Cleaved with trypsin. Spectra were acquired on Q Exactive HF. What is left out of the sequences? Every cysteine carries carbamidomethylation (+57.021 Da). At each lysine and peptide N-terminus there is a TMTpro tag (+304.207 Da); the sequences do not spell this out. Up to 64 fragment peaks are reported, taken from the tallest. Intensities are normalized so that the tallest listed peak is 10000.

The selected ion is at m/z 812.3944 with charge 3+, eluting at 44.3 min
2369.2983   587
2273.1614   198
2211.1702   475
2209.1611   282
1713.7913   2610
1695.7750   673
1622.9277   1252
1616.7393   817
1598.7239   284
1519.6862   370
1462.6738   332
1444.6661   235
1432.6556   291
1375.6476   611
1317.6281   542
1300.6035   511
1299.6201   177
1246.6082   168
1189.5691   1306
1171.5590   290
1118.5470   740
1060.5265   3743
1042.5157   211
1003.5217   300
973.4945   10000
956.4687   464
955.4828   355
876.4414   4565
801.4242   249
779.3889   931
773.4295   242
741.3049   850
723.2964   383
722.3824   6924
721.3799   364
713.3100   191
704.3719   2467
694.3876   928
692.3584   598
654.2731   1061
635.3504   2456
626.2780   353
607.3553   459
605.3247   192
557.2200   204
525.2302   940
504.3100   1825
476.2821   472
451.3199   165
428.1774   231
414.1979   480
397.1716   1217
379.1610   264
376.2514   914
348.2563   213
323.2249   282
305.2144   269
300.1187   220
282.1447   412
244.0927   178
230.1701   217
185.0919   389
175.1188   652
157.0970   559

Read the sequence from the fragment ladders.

The precursor has m/z 812.3944 and charge 3+, which gives a neutral mass of 2434.161 Da.

y series, read from the C-terminus, beginning at water plus a proton (19.018):
y1 175.1188: +156.1010 = R
y(n) 476.2821: +301.1633 = a gap that this step does not resolve
y(n) 605.3247: +129.0426 = E
y(n) 692.3584: +87.0337 = S
y(n) 779.3889: +87.0305 = S
y(n) 876.4414: +97.0525 = P
y(n) 973.4945: +97.0531 = P
y(n) 1060.5265: +87.0320 = S
y(n) 1189.5691: +129.0426 = E
y(n) 1317.6281: +128.0590 = Q
y(n) 1432.6556: +115.0275 = D
y(n) 1519.6862: +87.0306 = S
y(n) 1616.7393: +97.0531 = P
y(n) 1713.7913: +97.0520 = P
The gap from the last y ion to the whole peptide (MH+) is 721.38, which corresponds to a gap that this step does not resolve

b fragments, read from the N-terminus, starting with one proton (1.007):
b1 376.2514: +375.2441 = A with the terminal +304.21
b2 504.3100: +128.0586 = Q
b3 635.3504: +131.0404 = M
b4 722.3824: +87.0320 = S
b(n) 1003.5217: +281.1393 = a gap that this step does not resolve
b(n) 1118.5470: +115.0253 = D
b(n) 1246.6082: +128.0612 = Q
b(n) 1375.6476: +129.0394 = E
b(n) 1462.6738: +87.0262 = S

Sequence with mass gaps: AQMSPPSDQESPPSSE{301.1633}R.

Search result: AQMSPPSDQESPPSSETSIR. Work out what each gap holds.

TSI weighs 301.164, for the gap of 301.1633.
Peptide mass: 2434.161 Da (calculated).

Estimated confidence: very high
Peak identities: {"175.1188": "y1+", "476.2821": "y4+", "605.3247": "y5+", "692.3584": "y6+", "779.3889": "y7+", "876.4414": "y8+", "973.4945": "y9+", "1060.5265": "y10+", "1189.5691": "y11+", "1317.6281": "y12+", "1432.6556": "y13+", "1519.6862": "y14+", "1616.7393": "y15+", "1713.7913": "y16+", "376.2514": "b1+", "504.3100": "b2+", "635.3504": "b3+", "722.3824": "b4+", "1003.5217": "b7+", "1118.5470": "b8+", "1246.6082": "b9+", "1375.6476": "b10+", "1462.6738": "b11+", "955.4828": "y9-H2O+", "956.4687": "y9-NH3+", "1042.5157": "y10-H2O+", "1171.5590": "y11-H2O+", "1299.6201": "y12-H2O+", "1300.6035": "y12-NH3+", "1598.7239": "y15-H2O+", "1695.7750": "y16-H2O+", "704.3719": "b4-H2O+", "801.4242": "b5-H2O+", "1444.6661": "b11-H2O+", "348.2563": "a1+", "607.3553": "a3+", "694.3876": "a4+", "157.0970": "internal SP-CO", "185.0919": "internal SP", "244.0927": "internal DQ", "282.1447": "internal SPP", "300.1187": "internal PSD", "397.1716": "internal PPSD", "428.1774": "internal PSDQ", "525.2302": "internal PPSDQ", "557.2200": "internal PSDQE", "654.2731": "internal PPSDQE", "305.2144": "whole tag"}